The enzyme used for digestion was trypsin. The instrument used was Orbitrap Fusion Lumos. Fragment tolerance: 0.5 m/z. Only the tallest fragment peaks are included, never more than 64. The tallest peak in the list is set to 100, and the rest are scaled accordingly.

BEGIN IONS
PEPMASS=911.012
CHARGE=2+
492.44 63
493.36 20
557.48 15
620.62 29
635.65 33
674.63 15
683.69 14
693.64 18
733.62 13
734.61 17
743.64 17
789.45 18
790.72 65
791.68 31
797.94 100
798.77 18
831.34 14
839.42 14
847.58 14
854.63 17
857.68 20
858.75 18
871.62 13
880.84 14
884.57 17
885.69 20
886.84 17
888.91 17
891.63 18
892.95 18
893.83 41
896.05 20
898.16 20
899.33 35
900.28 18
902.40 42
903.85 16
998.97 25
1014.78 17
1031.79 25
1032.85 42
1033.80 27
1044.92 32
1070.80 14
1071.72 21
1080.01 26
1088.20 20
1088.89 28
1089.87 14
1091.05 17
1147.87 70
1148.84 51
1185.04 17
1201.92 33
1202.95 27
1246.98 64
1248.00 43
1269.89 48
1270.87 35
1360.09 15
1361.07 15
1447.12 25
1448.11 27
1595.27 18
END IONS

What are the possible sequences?
NIFSLVDELGLKPFTK 99%

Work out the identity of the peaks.
y14++ = 797.94; y10 = 1147.87; y7 = 790.72; y11 = 1246.98; y4 = 492.44; y10 iso1 = 1148.84; y11 iso1 = 1248.00; prec-H2O++ = 902.40; y9 = 1032.85; b11 = 1201.92; y7 iso1 = 791.68; y5 = 620.62; b10 = 1088.89; y9 iso1 = 1033.80; y13 iso1 = 1448.11; b11 iso1 = 1202.95; b9 = 1031.79; y13 = 1447.12; b10-NH3 = 1071.72; y4 iso1 = 493.36; b9-NH3 or y9-H2O = 1014.78; y8 = 903.85; y12 = 1360.09; b6 = 674.63; b5-H2O = 557.48; y12 iso1 = 1361.07; b10-H2O = 1070.80; b10 iso1 = 1089.87; y6 = 733.62

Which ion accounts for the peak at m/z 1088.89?
That peak, m/z 1088.89, is b10: the first 10 residues (NIFSLVDELG), charge 1+.

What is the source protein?
Amine oxidase domain-containing protein (SELMODRAFT_74261, D8QPG6), residues 100 to 115 (not unique: other genes encoding it, 1).